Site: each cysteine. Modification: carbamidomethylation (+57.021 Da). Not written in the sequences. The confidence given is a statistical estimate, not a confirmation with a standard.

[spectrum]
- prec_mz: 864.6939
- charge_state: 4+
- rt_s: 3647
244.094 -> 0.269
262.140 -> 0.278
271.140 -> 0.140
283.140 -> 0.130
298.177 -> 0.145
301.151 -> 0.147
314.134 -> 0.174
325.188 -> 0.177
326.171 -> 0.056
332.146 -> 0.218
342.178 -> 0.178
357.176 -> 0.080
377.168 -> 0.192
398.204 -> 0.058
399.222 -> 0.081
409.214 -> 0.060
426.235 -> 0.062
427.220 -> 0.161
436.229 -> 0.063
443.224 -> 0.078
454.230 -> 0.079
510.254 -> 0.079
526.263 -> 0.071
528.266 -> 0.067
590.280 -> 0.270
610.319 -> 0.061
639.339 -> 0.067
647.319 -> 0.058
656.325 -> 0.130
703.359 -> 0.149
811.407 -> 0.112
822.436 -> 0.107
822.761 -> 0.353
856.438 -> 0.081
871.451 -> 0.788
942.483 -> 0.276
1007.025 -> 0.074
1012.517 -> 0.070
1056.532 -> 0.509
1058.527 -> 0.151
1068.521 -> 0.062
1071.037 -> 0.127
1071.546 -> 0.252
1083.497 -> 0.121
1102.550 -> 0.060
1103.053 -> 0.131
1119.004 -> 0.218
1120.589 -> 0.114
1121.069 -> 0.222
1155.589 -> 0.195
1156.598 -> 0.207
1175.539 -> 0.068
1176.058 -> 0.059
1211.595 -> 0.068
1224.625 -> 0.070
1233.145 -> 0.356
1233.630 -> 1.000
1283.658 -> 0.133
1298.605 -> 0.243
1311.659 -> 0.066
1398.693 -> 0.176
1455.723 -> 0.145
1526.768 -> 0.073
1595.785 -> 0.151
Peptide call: AATQTTLTETPQVEVEEKESKVNAPALNVDDK
Estimated confidence: 90%
Next best: -
Mods: none | Molecular formula: C146H243N39O57 | Theoretical neutral mass: 3454.7315 Da | Cleavages seen: 9 of 31 | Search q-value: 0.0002 | Taxon: Streptococcus mutans | Residues the ladder does not order: A1-T3, Q4-K21, P25-A26, N28-V29, D31-K32
Ions assigned:
| m/z | ion |
|---|---|
| 262.140 | y2 |
| 283.140 | internal NAP |
| 301.151 | internal ATQ |
| 314.134 | internal TET-H2O |
| 325.188 | internal PQV |
| 332.146 | internal TET |
| 357.176 | internal QVE |
| 377.168 | y3 |
| 426.235 | internal TPQV |
| 427.220 | y8-H2O++ |
| 436.229 | y8++ |
| 454.230 | internal PQVE |
| 590.280 | y5 |
| 610.319 | internal PALNVD |
| 703.359 | y6 |
| 871.451 | y8 |
| 942.483 | y9 |
| 1056.532 | y10 |
| 1071.546 | y29+++ |
| 1155.589 | y11 |
| 1156.598 | y11 isotope |

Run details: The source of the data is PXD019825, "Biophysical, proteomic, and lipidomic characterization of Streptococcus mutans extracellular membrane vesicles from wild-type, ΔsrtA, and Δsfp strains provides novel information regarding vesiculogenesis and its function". The sample analysed here came from Streptococcus mutans serotype C. Sample details: material: cytoplasmic membrane; medium: Terleckyj defined medium; genotype: srtA deletion. Protein digestion was performed with trypsin. Spectra from Q Exactive HF.